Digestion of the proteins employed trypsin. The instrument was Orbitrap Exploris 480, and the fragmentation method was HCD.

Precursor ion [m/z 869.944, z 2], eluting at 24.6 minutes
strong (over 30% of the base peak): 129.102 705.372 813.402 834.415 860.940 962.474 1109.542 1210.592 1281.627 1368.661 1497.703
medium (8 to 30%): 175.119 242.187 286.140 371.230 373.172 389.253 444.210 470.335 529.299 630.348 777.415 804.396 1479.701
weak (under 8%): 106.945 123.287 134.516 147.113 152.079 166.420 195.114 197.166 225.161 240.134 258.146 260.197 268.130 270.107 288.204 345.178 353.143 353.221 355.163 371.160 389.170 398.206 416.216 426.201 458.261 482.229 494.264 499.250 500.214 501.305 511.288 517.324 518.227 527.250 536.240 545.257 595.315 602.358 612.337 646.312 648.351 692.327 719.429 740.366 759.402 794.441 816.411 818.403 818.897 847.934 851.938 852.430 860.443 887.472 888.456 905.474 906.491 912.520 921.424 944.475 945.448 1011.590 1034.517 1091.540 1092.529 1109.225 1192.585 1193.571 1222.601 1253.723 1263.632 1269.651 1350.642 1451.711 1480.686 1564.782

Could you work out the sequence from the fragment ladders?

Since the precursor at m/z 869.944 has charge 2+, its neutral mass is 1737.873 Da.

y fragments, read from the C-terminus, starting with one water and one proton (19.018):
y1 175.119: +156.101 = R
y2 288.204: +113.085 = L/I
y3 389.253: +101.049 = T
y5 648.351: +259.098 = possibly C + R, or M + Q (order not shown)
y6 705.372: +57.021 = G
y7 834.415: +129.043 = E
y8 962.474: +128.059 = Q
y9 1109.542: +147.068 = F
y10 1210.592: +101.050 = T
y11 1281.627: +71.035 = A
y12 1368.661: +87.034 = S
y13 1497.703: +129.042 = E
Intact peptide (MH+) less the final y ion: 241.18 = possibly K + L/I (order not shown)

b ladder from the N-terminus, baseline proton = 1.007:
b2 242.187: +241.180 = possibly K + L/I (order not shown)
b3 371.230: +129.043 = E
b4 458.261: +87.031 = S
b5 529.299: +71.038 = A
b6 630.348: +101.049 = T
b7 777.415: +147.067 = F
b8 905.474: +128.059 = Q
b9 1034.517: +129.043 = E
b10 1091.540: +57.023 = G
b12 1350.642: +259.102 = possibly C + R, or M + Q (order not shown)
b14 1564.782: +214.140 = possibly L/I + T (order not shown)
Difference between MH+ less water and the last b ion: 156.09 = R

That gives (241.180 Da)ESATFQEG(259.102 Da)TLR; these steps do not settle the rest. Leu and Ile weigh the same, so both are written L.

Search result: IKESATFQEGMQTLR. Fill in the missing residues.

241.180: IK, 241.179 by calculation
259.102: MQ, 259.099 by calculation
Its calculated mass is 1737.872 Da, and the precursor gives 1737.873.

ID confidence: very high
Interpreted peaks: y1 175.12 | b2-NH3 225.16 | internal KE-H2O 240.13 | b2 242.19 | internal KE 258.15 | y2 288.20 | internal KES 345.18 | b3-H2O 353.22 | b3 371.23 | internal ESAT 389.17 | y3 389.25 | internal KESA 416.22 | b4 458.26 | a5 501.31 | b5-H2O 511.29 | b5 529.30 | b6-H2O 612.34 | b6 630.35 | y5 648.35 | y6 705.37 | b7-H2O 759.40 | b7 777.42 | y14-H2O^2 804.40 | y14^2 813.40 | y7-H2O 816.41 | y7 834.42 | prec-H2O^2 860.94 | b8-H2O 887.47 | b8-NH3 888.46 | b8 905.47 | y8-NH3 945.45 | y8 962.47 | b9 1034.52 | b10 1091.54 | y9 1109.54 | y10-H2O 1192.59 | y10-NH3 1193.57 | y10 1210.59 | y11 1281.63 | b12 1350.64 | y12 1368.66 | y13-H2O 1479.70 | y13-NH3 1480.69 | y13 1497.70 | b14 1564.78
Likely co-fragmented peptide: TAEAINKVDNNVPLIK (2+, m/z 869.99): y1 147.11 | y2 260.20 | b4 373.17 | y4 470.34 | y8 912.52 | y9 1011.59 | y11 1253.72 | b12 1269.65